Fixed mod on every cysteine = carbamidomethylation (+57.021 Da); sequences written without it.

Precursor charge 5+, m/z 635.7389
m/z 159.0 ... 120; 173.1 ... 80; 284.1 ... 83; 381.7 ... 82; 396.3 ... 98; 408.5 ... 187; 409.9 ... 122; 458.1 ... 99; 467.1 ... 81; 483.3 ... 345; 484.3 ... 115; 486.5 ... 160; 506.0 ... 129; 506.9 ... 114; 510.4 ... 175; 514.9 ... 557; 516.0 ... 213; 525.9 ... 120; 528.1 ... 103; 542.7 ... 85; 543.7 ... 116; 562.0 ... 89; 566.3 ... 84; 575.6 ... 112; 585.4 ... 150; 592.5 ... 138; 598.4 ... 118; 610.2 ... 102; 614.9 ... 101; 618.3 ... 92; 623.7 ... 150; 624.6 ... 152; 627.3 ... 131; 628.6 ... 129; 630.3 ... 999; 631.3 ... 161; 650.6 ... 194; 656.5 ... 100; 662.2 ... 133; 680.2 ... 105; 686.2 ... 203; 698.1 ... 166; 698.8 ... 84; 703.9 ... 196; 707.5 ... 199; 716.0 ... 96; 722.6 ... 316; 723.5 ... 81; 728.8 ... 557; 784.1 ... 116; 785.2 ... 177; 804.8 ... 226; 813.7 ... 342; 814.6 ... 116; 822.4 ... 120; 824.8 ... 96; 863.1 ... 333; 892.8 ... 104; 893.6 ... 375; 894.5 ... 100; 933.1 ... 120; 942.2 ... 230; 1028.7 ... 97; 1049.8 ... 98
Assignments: y8²⁺ at 514.9; y22³⁺ at 728.8; b12 at 893.6; y15²⁺ at 813.7; y16²⁺ at 863.1; y18²⁺ at 942.2; y11²⁺ at 650.6; y14²⁺ or y24³⁺ at 785.2; b7 at 510.4; y18³⁺ at 628.6; b11 at 822.4; b12 M+1 at 894.5; b5 at 396.3; b14 at 1049.8
Proposed peptides: {"AAGPVGGVVGGAVGAATGTVGGVLGVDPDARREER": 0.90}
Theoretical neutral mass: 3173.6541 Da; Precursor error: +1.3 ppm; Precursor neutral mass: 3173.658 Da

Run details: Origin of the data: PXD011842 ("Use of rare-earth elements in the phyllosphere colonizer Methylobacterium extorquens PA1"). Sample: Methylorubrum extorquens PA1. Experimental condition: strain: PA1; material: bacterial cells; setting: in planta (Arabidopsis thaliana phyllosphere). The proteins underwent trypsin digestion. The fragmentation method was HCD, and the measurements were made on Orbitrap Fusion. Fragment masses are of low resolution, good to about 0.5 m/z.